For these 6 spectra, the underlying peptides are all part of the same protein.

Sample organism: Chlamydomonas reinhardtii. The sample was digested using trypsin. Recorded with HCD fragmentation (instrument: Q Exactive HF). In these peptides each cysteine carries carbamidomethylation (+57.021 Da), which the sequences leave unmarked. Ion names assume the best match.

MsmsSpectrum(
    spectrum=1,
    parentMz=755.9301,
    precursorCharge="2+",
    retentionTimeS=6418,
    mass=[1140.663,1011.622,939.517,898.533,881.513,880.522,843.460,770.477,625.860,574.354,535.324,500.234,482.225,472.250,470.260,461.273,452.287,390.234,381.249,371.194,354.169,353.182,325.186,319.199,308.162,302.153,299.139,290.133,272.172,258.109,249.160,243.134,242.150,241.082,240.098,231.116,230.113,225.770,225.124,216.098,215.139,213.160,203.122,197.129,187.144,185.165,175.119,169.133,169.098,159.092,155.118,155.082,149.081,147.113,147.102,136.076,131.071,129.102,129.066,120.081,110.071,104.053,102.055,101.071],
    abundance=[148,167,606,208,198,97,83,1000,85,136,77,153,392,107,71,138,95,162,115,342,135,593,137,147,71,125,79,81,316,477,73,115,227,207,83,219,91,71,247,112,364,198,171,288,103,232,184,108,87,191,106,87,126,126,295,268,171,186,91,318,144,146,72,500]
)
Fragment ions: [(147.113, "y1"), (319.199, "y3"), (390.234, "y4"), (461.273, "y5"), (574.354, "y6"), (770.477, "y8"), (898.533, "y9"), (1011.622, "y10"), (1140.663, "y11"), (243.134, "b2"), (371.194, "b3"), (500.234, "b4"), (129.102, "y1-H2O"), (880.522, "y9-H2O"), (881.513, "y9-NH3"), (625.860, "y12-H2O++"), (225.124, "b2-H2O"), (353.182, "b3-H2O"), (354.169, "b3-NH3"), (482.225, "b4-H2O"), (102.055, "a1"), (215.139, "a2"), (169.133, "internal PV-CO"), (185.165, "internal VL-CO"), (197.129, "internal PV"), (213.160, "internal VL"), (230.113, "internal QE-CO"), (240.098, "internal QE-H2O"), (242.150, "internal LQ"), (258.109, "internal QE"), (325.186, "internal QPV"), (381.249, "internal PVLA"), (452.287, "internal PVLAA"), (101.071, "Q immonium")]
Shortlist:
1. ELQELQPVLAATAK (prob. 0.99)

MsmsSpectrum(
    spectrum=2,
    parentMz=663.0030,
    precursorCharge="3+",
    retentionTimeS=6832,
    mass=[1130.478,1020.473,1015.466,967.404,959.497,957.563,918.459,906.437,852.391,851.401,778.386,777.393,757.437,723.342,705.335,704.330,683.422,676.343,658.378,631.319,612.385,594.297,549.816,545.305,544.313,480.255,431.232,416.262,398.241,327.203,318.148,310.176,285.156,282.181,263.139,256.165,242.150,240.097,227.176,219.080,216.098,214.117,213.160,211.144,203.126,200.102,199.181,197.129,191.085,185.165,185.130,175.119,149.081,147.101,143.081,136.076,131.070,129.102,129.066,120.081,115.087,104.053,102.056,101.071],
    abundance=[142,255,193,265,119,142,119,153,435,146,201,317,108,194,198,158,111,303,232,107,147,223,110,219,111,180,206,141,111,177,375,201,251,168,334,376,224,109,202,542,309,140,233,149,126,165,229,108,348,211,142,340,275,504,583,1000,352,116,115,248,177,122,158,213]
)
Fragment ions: [(175.119, "y1"), (416.262, "y3"), (545.305, "y4"), (676.343, "y5"), (777.393, "y6"), (906.437, "y7"), (1020.473, "y8"), (631.319, "y10++"), (143.081, "b2"), (256.165, "b3"), (327.203, "b4"), (398.241, "b5"), (115.087, "a2"), (214.117, "internal AAA"), (101.071, "Q immonium"), (102.056, "E immonium"), (104.053, "M immonium")]
Shortlist:
1. AALAAAQEQLNETMEQLR (prob. 0.99)

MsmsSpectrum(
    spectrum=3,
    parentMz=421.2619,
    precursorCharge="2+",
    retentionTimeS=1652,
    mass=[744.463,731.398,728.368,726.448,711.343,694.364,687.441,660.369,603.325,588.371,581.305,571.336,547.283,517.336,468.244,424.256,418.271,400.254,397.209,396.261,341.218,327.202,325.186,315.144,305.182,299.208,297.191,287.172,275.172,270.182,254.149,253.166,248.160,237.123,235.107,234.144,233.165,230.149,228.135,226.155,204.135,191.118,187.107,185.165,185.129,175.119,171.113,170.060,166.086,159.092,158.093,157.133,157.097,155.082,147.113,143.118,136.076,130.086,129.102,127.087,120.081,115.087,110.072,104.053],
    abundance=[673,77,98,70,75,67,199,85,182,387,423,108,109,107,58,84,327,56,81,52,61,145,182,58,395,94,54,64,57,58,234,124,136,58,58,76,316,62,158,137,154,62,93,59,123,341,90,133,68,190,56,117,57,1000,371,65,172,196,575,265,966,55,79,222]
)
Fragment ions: [(147.113, "y1"), (248.160, "y2"), (305.182, "y3"), (517.336, "y5"), (588.371, "y6"), (687.441, "y7"), (744.463, "y8"), (155.082, "b2"), (254.149, "b3"), (325.186, "b4"), (424.256, "b5"), (129.102, "y1-H2O"), (130.086, "y1-NH3"), (230.149, "y2-H2O"), (287.172, "y3-H2O"), (400.254, "y4-H2O"), (726.448, "y8-H2O"), (127.087, "a2"), (226.155, "a3"), (297.191, "a4"), (396.261, "a5"), (143.118, "internal VA-CO"), (157.097, "internal GV"), (171.113, "internal VA"), (228.135, "internal GVA"), (270.182, "internal VAV"), (327.202, "internal GVAV"), (341.218, "internal AVLG")]
Shortlist:
1. PGVAVLGTK (prob. 0.99)

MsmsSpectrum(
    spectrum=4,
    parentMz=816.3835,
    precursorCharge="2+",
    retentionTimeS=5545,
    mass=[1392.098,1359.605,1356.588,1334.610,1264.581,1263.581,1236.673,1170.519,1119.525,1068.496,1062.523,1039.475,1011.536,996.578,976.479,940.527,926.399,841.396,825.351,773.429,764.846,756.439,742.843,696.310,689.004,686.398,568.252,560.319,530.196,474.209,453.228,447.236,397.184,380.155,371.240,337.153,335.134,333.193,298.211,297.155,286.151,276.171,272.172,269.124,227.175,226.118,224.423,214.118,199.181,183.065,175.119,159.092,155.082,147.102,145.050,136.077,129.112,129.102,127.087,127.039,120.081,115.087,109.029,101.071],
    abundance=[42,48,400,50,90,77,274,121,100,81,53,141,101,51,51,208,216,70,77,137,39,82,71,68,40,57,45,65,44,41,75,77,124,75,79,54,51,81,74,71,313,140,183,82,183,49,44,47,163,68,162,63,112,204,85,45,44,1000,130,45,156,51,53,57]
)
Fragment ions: [(175.119, "y1"), (453.228, "y3"), (568.252, "y4"), (696.310, "y5"), (825.351, "y6"), (926.399, "y7"), (1039.475, "y8"), (1170.519, "y9"), (1356.588, "y11"), (742.843, "y12++"), (276.171, "b2"), (333.193, "b3"), (101.071, "Q immonium"), (120.081, "F immonium"), (129.112, "R immonium")]
Shortlist:
1. FKGEMITEQDMFR (prob. 0.99)

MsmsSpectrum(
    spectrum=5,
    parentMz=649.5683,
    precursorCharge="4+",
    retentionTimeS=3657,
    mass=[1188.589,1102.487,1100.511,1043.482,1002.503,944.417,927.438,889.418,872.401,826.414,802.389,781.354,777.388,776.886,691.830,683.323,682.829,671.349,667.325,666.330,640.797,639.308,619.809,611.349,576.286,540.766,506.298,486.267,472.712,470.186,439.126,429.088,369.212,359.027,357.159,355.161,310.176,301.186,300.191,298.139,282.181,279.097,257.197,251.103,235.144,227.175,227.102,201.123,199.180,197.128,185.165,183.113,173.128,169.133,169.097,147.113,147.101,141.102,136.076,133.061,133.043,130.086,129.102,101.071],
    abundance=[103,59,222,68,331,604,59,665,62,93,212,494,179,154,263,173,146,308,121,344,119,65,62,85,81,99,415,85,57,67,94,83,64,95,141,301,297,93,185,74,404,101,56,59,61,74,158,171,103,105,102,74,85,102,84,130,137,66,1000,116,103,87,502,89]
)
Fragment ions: [(147.113, "y1"), (310.176, "y2"), (506.298, "y4"), (666.330, "y5"), (781.354, "y6"), (944.417, "y7"), (472.712, "y7++"), (1043.482, "y8"), (1100.511, "y9"), (257.197, "b2"), (129.102, "b2++"), (611.349, "b5"), (540.766, "b10++"), (576.286, "b11++"), (619.809, "b12++"), (691.830, "b14++"), (776.886, "b16++"), (826.414, "b17++"), (130.086, "y1-NH3"), (639.308, "b13-H2O++"), (682.829, "b14-H2O++"), (683.323, "b14-NH3++"), (141.102, "internal PA-CO"), (169.097, "internal PA"), (169.133, "internal PV-CO"), (173.128, "internal SI-CO"), (183.113, "internal SI-H2O"), (197.128, "internal PV"), (201.123, "internal SI"), (227.102, "internal PE"), (251.103, "internal YD-CO"), (279.097, "internal YD"), (298.139, "internal PAE"), (355.161, "internal PEQ"), (357.159, "internal CPV"), (439.126, "internal YDC"), (470.186, "internal PAEGD"), (101.071, "Q immonium"), (133.043, "C(cam) immonium"), (136.076, "Y immonium"), (777.388, "b16++ 13C")]
Shortlist:
1. KKPEQPAEGDASGSIGVYDCPVYK (prob. 0.99)

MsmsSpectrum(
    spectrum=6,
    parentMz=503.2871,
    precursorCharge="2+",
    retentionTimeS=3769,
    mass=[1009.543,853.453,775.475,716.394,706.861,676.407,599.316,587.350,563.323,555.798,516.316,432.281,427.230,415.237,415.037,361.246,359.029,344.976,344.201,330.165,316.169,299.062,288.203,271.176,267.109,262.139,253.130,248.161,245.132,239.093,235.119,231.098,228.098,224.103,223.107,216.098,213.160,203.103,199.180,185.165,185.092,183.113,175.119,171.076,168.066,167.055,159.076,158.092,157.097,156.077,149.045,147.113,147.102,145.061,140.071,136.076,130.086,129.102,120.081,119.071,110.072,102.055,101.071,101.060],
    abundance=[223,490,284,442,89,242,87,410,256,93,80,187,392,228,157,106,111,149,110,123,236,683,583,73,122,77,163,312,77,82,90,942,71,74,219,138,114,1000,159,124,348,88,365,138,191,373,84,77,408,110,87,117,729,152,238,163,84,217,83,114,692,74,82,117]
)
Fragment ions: [(147.113, "y1"), (248.161, "y2"), (361.246, "y3"), (432.281, "y4"), (563.323, "y5"), (676.407, "y6"), (775.475, "y7"), (231.098, "b2"), (330.165, "b3"), (129.102, "y1-H2O"), (130.086, "y1-NH3"), (203.103, "a2"), (316.169, "internal IMA"), (344.201, "internal VIM"), (415.237, "internal VIMA"), (102.055, "E immonium")]
Shortlist:
1. TEVIMAITK (prob. 0.99)

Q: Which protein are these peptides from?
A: Uncharacterized protein (CHLRE_09g392282v5, A0A2K3DE97).